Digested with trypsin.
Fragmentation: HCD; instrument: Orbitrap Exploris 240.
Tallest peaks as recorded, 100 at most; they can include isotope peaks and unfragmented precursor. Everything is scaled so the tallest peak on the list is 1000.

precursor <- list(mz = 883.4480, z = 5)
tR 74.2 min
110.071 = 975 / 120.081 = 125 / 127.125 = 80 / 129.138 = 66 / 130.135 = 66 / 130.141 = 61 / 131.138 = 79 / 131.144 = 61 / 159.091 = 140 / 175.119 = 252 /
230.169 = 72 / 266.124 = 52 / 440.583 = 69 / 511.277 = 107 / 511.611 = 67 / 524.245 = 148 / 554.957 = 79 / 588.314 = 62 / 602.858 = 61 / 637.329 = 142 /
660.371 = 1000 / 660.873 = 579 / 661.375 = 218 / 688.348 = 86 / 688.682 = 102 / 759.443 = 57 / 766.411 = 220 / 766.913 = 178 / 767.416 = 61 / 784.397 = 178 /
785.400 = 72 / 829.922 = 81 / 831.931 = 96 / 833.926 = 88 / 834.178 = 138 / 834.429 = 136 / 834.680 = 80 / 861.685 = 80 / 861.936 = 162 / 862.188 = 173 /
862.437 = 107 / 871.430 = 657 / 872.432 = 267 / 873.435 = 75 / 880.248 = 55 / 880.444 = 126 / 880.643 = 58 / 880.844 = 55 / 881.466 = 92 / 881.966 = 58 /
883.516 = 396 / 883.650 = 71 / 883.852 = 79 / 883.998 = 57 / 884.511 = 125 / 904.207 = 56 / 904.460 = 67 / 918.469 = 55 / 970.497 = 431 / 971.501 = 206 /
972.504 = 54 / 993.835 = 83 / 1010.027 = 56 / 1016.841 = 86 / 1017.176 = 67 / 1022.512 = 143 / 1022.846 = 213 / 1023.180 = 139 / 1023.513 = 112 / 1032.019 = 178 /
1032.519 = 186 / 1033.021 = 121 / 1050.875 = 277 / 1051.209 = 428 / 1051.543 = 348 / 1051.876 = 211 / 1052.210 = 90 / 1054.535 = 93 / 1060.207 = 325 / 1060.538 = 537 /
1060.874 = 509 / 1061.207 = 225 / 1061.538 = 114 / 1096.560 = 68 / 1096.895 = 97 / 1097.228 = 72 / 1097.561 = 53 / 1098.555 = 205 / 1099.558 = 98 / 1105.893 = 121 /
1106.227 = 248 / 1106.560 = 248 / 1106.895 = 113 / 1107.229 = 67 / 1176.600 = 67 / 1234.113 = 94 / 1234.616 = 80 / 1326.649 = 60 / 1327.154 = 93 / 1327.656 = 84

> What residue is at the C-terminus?
Residue: arginine (R).

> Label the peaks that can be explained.
175.119 y1 +R
524.245 y4 +FSD
637.329 y5 +L
784.397 y6 +F
871.430 y7 +S
970.497 y8 +V
1098.555 y9 +Q
1326.649 y21^2
602.858 b8^2
660.371 b9^2 +D
440.583 b9^3
766.411 b11^2 +PD
511.277 b11^3
831.931 b12^2 +M
554.957 b12^3
881.466 b13^2 +V
1032.019 b15^2 +WD
688.348 b15^3
1022.512 b23^3
1060.207 b24^3 +L
1105.893 b25^3 +H
266.124 HQ internal
110.071 Imm-H
120.081 Imm-F
159.091 Imm-W
230.169 tag ion
127.125 tag reporter
129.138 tag reporter
130.135 tag reporter
130.141 tag reporter
131.138 tag reporter
131.144 tag reporter
511.611 b11^3 M+1
660.873 b9^2 M+1
661.375 b9^2 M+2
688.682 b15^3 M+1
766.913 b11^2 M+1
767.416 b11^2 M+2
785.400 y6 M+1
872.432 y7 M+1
873.435 y7 M+2
881.966 b13^2 M+1
971.501 y8 M+1
972.504 y8 M+2
1022.846 b23^3 M+1
1023.180 b23^3 M+2
1023.513 b23^3 M+3
1032.519 b15^2 M+1
1033.021 b15^2 M+2
1060.538 b24^3 M+1
1060.874 b24^3 M+2
1061.207 b24^3 M+3
1099.558 y9 M+1
1106.227 b25^3 M+1
1106.560 b25^3 M+2
1106.895 b25^3 M+3
1327.154 y21^2 M+1
1327.656 y21^2 M+2

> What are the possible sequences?
#1 RNPQTHLK[TMT6plex]DPDMVWDFWSLRPESLHQVSFLFSDR | secure, 99%

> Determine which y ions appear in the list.
y1, y4, y5, y6, y7, y8, y9 and y21.